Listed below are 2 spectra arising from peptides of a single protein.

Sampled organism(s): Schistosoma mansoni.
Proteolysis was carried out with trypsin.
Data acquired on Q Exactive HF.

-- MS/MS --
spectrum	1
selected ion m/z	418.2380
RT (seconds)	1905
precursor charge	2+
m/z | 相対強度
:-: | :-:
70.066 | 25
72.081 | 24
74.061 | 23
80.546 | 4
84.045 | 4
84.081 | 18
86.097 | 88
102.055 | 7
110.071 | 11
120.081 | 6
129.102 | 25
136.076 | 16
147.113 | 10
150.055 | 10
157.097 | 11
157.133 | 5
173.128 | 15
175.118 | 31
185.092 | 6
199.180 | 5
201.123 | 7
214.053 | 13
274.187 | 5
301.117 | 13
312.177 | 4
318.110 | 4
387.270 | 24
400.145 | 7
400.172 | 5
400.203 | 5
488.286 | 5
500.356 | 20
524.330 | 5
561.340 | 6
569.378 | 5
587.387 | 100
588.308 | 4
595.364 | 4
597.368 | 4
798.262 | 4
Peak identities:
- 72.081: Imm-V
- 74.061: a1
- 86.097: Imm-L/I
- 173.128: int SI-CO
- 175.118: y1
- 185.092: b2-CH4SO
- 201.123: int SI
- 274.187: y2
- 318.110: b3-H2O
- 387.270: y3
- 500.356: y4
- 569.378: y5-H2O
- 587.387: y5
Putative peptide: TM(+15.99)SILVR
Match probability: 99%

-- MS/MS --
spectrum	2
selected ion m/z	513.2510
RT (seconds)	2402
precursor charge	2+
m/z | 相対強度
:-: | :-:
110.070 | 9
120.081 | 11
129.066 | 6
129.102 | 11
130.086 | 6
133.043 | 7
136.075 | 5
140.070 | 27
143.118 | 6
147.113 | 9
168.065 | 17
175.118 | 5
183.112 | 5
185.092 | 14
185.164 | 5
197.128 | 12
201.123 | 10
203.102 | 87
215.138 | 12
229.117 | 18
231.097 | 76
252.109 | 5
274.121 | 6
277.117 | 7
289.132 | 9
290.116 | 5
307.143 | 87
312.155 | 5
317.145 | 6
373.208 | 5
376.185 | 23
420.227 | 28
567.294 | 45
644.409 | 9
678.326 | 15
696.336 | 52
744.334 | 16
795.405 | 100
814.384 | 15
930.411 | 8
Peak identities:
- 120.081: Imm-F
- 129.102: y1-H2O
- 130.086: y1-NH3
- 133.043: Imm-C(cam)
- 147.113: y1
- 201.123: int EV-CO
- 203.102: a2
- 229.117: int EV
- 231.097: b2
- 274.121: int IC(+57.02)
- 277.117: int EF
- 289.132: y2-H2O
- 290.116: y2-NH3
- 307.143: y2
- 312.155: b3-H2O
- 376.185: int VEF
- 420.227: y3
- 567.294: y4
- 678.326: y5-H2O
- 696.336: y5
- 795.405: y6
Putative peptide: TEVEFIC(+57.02)K
Match probability: 99%

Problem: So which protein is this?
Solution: T-complex protein 1 subunit delta (G4VHD9).

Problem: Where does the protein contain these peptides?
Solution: TEVEFICK (330-337), TMSILVR (382-388).

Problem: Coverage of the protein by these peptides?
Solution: They cover 3% of the protein, 15 of its 538 residues.